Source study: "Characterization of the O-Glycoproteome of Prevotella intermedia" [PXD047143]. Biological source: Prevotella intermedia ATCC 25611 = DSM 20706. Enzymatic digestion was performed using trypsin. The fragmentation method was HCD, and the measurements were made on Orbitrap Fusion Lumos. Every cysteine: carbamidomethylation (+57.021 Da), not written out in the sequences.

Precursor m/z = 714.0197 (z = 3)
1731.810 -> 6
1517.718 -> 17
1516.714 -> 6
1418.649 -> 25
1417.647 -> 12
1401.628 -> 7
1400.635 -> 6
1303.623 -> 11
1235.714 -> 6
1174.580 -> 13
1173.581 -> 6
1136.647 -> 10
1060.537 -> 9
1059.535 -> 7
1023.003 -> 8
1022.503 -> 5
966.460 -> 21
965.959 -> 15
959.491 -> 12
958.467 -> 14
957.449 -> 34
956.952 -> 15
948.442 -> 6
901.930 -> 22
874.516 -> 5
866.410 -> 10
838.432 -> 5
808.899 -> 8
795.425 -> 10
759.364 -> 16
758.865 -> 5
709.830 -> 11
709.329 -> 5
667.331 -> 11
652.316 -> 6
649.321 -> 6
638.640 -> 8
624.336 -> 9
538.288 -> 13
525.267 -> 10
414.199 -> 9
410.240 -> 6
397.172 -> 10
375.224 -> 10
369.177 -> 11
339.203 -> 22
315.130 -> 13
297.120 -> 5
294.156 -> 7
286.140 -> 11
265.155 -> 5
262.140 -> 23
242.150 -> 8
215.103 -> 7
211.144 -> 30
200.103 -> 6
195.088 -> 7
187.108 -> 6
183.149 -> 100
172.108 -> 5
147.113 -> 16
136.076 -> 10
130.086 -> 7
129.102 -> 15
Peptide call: PIQADVVDENTYKEYLDK
Est. probability: 0.99
Modifications: none
Molecular formula: C95H146N22O34
Mass error: +0.0 ppm
Matched intensity: 62%
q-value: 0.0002
Measured neutral mass: 2139.037 Da
Residues whose order the peaks leave open: P1-I2, T11-Y12
Labelled peaks: a2 183.149, y16-NH3 2+ isotope 957.449, b2 211.144, y2 262.140, b3 339.203, y1 147.113, y1-H2O 129.102, y16-NH3 2+ 956.952, y4 538.288, internal QAD 315.130, y11 1417.647, y5 667.331, internal ADV 286.140, y3 375.224, b5 525.267, y6 795.425, immonium Y 136.076, y8 isotope 1060.537, internal QADV 414.199, b6 624.336, internal IQ 242.150, y11-NH3 isotope 1401.628, internal DV 215.103, y8 1059.535, y1-NH3 130.086, y9 1173.581, internal QA 200.103, y5-H2O 649.321, internal DV-CO 187.108, y11-NH3 1400.635, y12 1516.714, b4 410.240, y11 2+ 709.329, y12 2+ 758.865, b8 838.432, internal QA-CO 172.108